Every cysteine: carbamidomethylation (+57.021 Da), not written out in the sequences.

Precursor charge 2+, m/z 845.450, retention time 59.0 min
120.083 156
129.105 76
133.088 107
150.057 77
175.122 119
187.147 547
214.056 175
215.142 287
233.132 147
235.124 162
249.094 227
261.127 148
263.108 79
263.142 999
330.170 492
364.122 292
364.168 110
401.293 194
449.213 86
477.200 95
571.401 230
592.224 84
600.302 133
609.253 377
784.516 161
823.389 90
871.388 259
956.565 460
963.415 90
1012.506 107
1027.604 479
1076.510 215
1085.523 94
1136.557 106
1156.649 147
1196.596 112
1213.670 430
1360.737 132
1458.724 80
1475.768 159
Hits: {"TLDFGEAGDNVGILLR": "fairly high"}
PTMs: none
Chemical formula: C74H120N20O25
Theoretical neutral mass: 1688.8733 Da
Share of listed intensity explained: 48%
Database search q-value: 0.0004
From protein: Elongation factor Tu (tuf, A0AAW8R7R3)
Location: 266-281
Protein's organism: Carnobacterium divergens
Residues the ladder does not order: T1-L2, G8-D9, N10-V11, G12-I13
Identified fragments:
120.083 156 Imm-F
129.105 76 ?
133.088 107 ?
150.057 77 ?
175.122 119 y1
187.147 547 a2
214.056 175 ?
215.142 287 b2
233.132 147 ?
235.124 162 ?
249.094 227 ?
261.127 148 ?
263.108 79 int(DF)
263.142 999 ?
330.170 492 b3
364.122 292 ?
364.168 110 ?
401.293 194 y3
449.213 86 ?
477.200 95 ?
571.401 230 y5
592.224 84 ?
600.302 133 ?
609.253 377 ?
784.516 161 y7
823.389 90 ?
871.388 259 ?
956.565 460 y9
963.415 90 ?
1012.506 107 ?
1027.604 479 y10
1076.510 215 ?
1085.523 94 ?
1136.557 106 ?
1156.649 147 y11
1196.596 112 ?
1213.670 430 y12
1360.737 132 y13
1458.724 80 ?
1475.768 159 y14

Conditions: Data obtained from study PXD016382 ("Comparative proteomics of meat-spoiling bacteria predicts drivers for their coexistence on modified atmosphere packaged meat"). Experimental condition: material: bacterial cells; medium: meat simulation medium; time: exponential growth phase. Protein cleavage by trypsin. Recorded with HCD fragmentation (instrument: Q Exactive HF-X).